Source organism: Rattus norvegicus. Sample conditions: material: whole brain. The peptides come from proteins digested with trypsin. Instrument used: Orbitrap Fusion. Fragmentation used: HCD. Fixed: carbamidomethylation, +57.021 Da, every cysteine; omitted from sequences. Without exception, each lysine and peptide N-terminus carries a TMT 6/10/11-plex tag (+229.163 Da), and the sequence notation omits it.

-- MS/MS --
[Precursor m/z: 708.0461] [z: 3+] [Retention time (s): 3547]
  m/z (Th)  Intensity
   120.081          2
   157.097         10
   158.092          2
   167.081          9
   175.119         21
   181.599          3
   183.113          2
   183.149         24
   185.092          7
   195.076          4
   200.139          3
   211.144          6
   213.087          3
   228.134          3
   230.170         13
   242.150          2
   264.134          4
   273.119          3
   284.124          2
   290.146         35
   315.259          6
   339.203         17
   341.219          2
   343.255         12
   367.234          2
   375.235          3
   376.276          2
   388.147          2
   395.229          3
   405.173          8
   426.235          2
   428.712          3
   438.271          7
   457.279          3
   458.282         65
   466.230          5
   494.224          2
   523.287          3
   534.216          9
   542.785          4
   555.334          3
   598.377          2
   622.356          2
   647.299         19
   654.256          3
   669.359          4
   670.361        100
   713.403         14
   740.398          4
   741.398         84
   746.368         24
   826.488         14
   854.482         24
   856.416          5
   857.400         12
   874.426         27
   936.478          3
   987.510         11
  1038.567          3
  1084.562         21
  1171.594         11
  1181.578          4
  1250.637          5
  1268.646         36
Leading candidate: IDPDAIPSPIQVIEDDR
ID confidence: tentative
Other candidates: LDPDAIPSPIQVIEDDR (tentative)
The I/L forms fit the peaks equally well.
Fragment ions, assuming the first: 157.097 is internal PS-CO, 158.092 is y(1)-NH3, 167.081 is internal PS-H2O, 175.119 is y(1), 183.149 is internal IP-CO, 185.092 is internal PS, 200.139 is internal QV-CO, 211.144 is internal IP, 213.087 is internal DP, 228.134 is internal QV, 230.170 is tag ion, 242.150 is internal IQ, 273.119 is y(2)-NH3, 284.124 is internal PDA, 290.146 is y(2), 315.259 is a(1), 339.203 is internal PIQ, 341.219 is internal IQV, 343.255 is b(1), 388.147 is y(3)-NH3, 395.229 is internal IPSP, 405.173 is y(3), 426.235 is internal SPIQ, 428.712 is y(7)-H2O 2+, 438.271 is internal PIQV, 458.282 is b(2), 523.287 is internal PSPIQ, 534.216 is y(4), 542.785 is y(9) 2+, 555.334 is b(3), 622.356 is internal PSPIQV, 647.299 is y(5), 670.361 is b(4), 713.403 is a(5), 741.398 is b(5), 746.368 is y(6), 826.488 is a(6), 854.482 is b(6), 856.416 is y(7)-H2O, 857.400 is y(7)-NH3, 874.426 is y(7), 987.510 is y(8), 1038.567 is b(8), 1084.562 is y(9), 1171.594 is y(10), 1250.637 is y(11)-H2O, 1268.646 is y(11)